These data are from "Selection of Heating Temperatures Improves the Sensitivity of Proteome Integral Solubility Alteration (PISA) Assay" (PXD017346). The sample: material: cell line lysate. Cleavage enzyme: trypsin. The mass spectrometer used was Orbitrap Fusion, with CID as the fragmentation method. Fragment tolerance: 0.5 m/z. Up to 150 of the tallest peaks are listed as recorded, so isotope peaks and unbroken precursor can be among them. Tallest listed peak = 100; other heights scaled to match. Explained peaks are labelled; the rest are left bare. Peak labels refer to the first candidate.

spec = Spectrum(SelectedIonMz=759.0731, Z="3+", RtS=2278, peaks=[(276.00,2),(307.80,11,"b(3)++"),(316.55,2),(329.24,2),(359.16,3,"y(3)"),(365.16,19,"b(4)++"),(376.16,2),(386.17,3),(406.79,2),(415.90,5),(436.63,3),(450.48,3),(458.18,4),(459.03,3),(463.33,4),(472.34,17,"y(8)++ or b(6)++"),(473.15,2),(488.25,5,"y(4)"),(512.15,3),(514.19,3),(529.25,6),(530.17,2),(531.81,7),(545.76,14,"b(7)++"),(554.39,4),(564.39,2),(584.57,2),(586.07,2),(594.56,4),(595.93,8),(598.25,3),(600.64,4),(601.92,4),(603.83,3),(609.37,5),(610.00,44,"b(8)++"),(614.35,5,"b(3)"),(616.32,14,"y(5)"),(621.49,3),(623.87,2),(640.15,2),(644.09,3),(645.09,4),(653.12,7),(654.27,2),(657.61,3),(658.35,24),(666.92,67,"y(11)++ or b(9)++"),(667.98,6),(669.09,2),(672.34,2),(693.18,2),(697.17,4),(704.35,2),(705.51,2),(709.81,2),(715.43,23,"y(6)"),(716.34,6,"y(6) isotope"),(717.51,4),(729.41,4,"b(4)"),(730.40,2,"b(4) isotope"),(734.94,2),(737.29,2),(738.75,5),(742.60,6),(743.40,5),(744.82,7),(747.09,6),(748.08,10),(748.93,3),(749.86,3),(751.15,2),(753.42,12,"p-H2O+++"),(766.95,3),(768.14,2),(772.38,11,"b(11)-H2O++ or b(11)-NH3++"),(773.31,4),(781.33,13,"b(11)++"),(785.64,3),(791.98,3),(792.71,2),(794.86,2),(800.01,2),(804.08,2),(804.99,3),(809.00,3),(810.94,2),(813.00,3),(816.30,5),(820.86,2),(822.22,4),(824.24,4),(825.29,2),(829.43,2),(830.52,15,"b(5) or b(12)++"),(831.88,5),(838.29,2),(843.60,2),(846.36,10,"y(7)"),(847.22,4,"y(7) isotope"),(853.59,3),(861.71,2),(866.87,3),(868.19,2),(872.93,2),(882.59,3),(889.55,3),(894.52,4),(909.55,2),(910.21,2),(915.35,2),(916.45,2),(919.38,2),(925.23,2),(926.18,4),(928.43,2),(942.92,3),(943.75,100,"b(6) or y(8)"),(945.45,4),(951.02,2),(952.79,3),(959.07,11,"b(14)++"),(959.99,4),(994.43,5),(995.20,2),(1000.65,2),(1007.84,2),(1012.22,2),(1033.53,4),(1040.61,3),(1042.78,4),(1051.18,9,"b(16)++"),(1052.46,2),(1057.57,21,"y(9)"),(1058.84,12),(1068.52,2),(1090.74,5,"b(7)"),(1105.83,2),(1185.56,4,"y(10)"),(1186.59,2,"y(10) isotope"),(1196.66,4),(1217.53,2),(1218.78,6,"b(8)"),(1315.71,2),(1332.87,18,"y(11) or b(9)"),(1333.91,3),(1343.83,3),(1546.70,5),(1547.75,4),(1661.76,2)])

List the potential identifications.
#1 [TMT6plex]-RIDDTIFQNPMVQEAIR	99%

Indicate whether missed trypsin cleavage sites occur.
1 in total, after R1.

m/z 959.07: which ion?
The peak at m/z 959.07 comes from b(14)++, that is, the first 14 residues (RIDDTIFQNPMVQE), charge 2+.

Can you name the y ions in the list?
y3, y4, y5, y6, y7, y9 and y10.